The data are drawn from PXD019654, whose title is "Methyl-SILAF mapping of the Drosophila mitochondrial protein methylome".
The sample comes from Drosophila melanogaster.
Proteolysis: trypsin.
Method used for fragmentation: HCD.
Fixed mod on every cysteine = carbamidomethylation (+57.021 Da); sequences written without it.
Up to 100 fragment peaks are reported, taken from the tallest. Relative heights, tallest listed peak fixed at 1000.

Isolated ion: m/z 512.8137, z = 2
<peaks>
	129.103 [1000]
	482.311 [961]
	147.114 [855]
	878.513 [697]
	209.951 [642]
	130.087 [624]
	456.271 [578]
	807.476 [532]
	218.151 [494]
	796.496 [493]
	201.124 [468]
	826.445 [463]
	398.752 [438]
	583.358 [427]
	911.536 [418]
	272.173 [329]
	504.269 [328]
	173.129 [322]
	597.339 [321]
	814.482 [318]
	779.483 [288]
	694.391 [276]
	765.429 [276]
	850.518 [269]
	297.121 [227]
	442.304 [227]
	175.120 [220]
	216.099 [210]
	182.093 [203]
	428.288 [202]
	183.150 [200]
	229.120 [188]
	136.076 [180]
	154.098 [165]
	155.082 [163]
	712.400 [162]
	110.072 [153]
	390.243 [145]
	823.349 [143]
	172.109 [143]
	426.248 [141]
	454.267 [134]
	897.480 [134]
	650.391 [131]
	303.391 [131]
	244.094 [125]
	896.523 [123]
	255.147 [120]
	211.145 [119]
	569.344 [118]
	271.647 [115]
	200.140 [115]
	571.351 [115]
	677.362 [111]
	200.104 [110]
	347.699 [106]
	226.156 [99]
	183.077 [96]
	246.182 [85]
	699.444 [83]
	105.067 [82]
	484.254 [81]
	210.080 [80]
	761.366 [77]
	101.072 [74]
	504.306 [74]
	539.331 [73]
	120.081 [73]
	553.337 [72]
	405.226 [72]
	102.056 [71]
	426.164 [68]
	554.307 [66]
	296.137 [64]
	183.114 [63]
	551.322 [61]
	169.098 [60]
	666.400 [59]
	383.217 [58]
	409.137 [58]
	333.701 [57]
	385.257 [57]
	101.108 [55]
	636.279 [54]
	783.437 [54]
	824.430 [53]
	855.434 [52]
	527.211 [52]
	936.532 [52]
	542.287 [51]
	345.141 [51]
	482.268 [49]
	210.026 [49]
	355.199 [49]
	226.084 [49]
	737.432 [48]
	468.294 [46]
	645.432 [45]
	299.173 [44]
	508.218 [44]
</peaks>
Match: LPTREPLAK
Assignment confidence: 0.99
Close rivals: none found
Modifications: none
Precursor error: +5.0 ppm
Protein's organism: Drosophila melanogaster
Measured neutral mass: 1023.613 Da
Annotated peaks: {"101.108": "Imm-K", "102.056": "Imm-E", "129.103": "y1-H2O", "130.087": "y1-NH3", "147.114": "y1", "183.150": "a2", "200.140": "y2-H2O", "201.124": "y2-NH3", "211.145": "b2", "218.151": "y2", "299.173": "b5++", "347.699": "b6++", "428.288": "y4", "456.271": "y8++", "468.294": "b4", "484.254": "PTRE internal", "569.344": "a5", "597.339": "b5", "666.400": "a6", "677.362": "b6-NH3", "694.391": "b6", "779.483": "a7", "807.476": "b7", "814.482": "y7", "850.518": "a8", "878.513": "b8", "911.536": "y8"}